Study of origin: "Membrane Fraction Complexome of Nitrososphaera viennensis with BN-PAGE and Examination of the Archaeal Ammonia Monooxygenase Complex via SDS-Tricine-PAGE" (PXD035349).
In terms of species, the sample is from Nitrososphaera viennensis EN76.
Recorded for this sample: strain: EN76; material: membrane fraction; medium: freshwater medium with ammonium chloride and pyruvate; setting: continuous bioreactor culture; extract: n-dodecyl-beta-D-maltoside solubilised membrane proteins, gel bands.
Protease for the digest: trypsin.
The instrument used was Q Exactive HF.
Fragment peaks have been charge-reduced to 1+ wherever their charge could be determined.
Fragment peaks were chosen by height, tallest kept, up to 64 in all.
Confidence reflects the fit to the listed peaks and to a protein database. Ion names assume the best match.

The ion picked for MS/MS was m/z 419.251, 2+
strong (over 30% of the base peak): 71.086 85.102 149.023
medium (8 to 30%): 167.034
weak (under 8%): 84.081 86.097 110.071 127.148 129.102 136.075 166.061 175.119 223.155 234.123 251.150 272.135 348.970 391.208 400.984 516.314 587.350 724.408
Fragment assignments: 175.119 y1+, 516.314 y4+, 587.350 y5+, 724.408 y6+, 251.150 b2+, 223.155 a2+, 86.097 imm. L/I, 110.071 imm. H
Proposed sequence: LHAIVER [highly likely, 90%]
Modifications: none
Chemical formula: C37H64N12O10
Theoretical neutral mass: 836.4868 Da
Intensity explained: 9%
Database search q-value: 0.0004
Protein: Protease HtpX homolog (htpX, A0A060HL94)
Location: 65-71
Neutral mass: 836.487 Da